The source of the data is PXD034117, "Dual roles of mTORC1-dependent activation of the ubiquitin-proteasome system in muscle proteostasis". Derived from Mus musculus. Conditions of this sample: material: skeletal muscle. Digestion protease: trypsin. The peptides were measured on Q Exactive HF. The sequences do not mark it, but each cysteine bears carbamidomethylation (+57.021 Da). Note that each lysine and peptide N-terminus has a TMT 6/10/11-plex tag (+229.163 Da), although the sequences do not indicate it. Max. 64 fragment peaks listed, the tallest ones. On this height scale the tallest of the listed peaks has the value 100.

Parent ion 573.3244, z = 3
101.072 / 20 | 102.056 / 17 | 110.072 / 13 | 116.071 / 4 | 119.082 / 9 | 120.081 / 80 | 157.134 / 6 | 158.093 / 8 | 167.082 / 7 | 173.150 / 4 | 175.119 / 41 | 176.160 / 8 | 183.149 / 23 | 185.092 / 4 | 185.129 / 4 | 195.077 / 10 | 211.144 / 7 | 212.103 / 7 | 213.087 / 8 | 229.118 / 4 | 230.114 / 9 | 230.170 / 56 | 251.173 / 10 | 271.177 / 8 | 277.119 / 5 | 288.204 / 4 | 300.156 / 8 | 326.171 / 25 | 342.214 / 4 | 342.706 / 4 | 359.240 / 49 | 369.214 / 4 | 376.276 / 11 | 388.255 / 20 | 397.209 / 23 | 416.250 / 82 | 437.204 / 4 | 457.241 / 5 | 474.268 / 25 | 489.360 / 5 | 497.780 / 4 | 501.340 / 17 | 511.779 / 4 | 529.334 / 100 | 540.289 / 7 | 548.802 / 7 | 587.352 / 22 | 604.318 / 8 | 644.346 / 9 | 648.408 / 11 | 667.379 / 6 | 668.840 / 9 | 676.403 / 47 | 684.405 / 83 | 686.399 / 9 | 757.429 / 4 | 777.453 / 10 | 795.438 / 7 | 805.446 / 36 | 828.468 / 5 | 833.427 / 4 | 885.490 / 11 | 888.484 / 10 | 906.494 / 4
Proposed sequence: WIFETQPLDAIR (confident)
PTMs: only the fixed ones | Theoretical neutral mass: 1716.9402 Da | Protein: Xin actin-binding repeat-containing protein 1 (Xirp1, O70373) | Organism: Mus musculus | Precursor neutral mass: 1716.951 Da | Stretches of unproven order: none
Fragment ions: 101.07 immonium Q, 102.06 immonium E, 120.08 immonium F, 157.13 AI-CO internal, 158.09 y1-NH3, 175.12 y1, 183.15 PL-CO internal, 185.13 AI internal, 211.14 PL internal, 212.10 TQ-H2O internal, 229.12 LD internal, 230.11 TQ internal, 230.17 intact tag, 271.18 y2-NH3, 277.12 FE internal, 288.20 y2, 300.16 LDA internal, 326.17 PLD internal, 342.21 y3-NH3, 342.71 y6^2+, 359.24 y3, 388.26 a1, 397.21 PLDA internal, 416.25 b1, 457.24 y4-NH3, 474.27 y4, 501.34 a2, 529.33 b2, 587.35 y5, 648.41 a3, 667.38 y6-NH3, 676.40 b3, 684.41 y6, 777.45 a4, 795.44 y7-NH3, 805.45 b4, 888.48 b5-H2O, 906.49 b5